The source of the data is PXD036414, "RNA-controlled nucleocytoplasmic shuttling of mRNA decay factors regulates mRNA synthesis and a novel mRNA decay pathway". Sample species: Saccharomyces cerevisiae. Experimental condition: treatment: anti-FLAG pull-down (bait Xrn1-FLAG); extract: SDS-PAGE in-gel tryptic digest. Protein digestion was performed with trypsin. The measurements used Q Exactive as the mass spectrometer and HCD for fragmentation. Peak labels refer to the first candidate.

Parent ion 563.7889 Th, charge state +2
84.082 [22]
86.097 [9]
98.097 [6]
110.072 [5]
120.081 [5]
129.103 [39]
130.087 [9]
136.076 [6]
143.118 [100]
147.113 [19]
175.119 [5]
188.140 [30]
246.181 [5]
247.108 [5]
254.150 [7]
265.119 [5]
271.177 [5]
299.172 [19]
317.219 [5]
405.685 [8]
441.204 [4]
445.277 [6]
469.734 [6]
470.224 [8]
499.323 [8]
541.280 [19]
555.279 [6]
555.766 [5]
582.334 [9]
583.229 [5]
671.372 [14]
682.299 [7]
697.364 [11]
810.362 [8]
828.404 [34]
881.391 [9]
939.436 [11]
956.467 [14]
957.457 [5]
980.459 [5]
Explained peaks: 147.11 = y1; 246.18 = y2; 317.22 = y3; 445.28 = y4; 582.33 = y5; 697.36 = y6; 828.40 = y7; 956.47 = y8; 299.17 = b2; 682.30 = b5; 810.36 = b6; 405.69 = b6^2; 881.39 = b7; 441.20 = b7^2; 980.46 = b8; 129.10 = y1-18; 130.09 = y1-17; 939.44 = y8-17; 469.73 = y8-18^2; 470.22 = y8-17^2; 143.12 = a1; 271.18 = a2; 555.28 = precursor-17^2; 84.08 = imm K-17; 86.10 = imm L/I; 110.07 = imm H
Top hit: (cam)-LQMDHQAVK - 85%; else other - 15%
PTMs: carbamidomethylation on the N-terminus
Error: +2.8 ppm
Explained intensity: 75%
Backbone bonds with an ion: 8 of 8
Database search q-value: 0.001
From protein: 5'-3' exoribonuclease 1 (XRN1, P22147)
Protein positions: 972-980